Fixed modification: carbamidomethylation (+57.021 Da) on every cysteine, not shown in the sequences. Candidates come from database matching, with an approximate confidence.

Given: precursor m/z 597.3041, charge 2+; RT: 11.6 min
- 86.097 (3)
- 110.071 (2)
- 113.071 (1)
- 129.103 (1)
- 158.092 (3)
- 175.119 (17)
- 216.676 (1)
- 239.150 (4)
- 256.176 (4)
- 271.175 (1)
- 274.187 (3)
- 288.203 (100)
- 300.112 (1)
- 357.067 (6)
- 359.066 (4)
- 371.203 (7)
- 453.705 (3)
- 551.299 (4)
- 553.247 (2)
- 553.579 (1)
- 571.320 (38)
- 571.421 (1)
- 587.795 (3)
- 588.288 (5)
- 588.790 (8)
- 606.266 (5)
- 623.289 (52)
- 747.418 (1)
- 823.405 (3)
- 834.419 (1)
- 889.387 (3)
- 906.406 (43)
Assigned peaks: 175.119 is y1; 288.203 is y2; 571.320 is y5; 823.405 is y7; 256.176 is b2; 371.203 is b3; 623.289 is b5; 906.406 is b8; 453.705 is b8(2+); 158.092 is y1-NH3; 271.175 is y2-NH3; 239.150 is b2-NH3; 606.266 is b5-NH3; 889.387 is b8-NH3; 588.790 is parent-NH3(2+); 86.097 is Imm-L/I; 110.071 is Imm-H
Interpretation: VRDHDPADIR
Match probability: 99%
Lower-ranked matches: -
Mods: none | Molecular formula: C49H80N18O17 | Monoisotopic mass: 1192.5949 Da | Bond coverage: 5 of 9 | Species: Frankia alni

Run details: This sample is of Frankia alni ACN14a origin. Sample conditions: strain: ACN14a. Proteolytic enzyme: trypsin. The instrument was Q Exactive.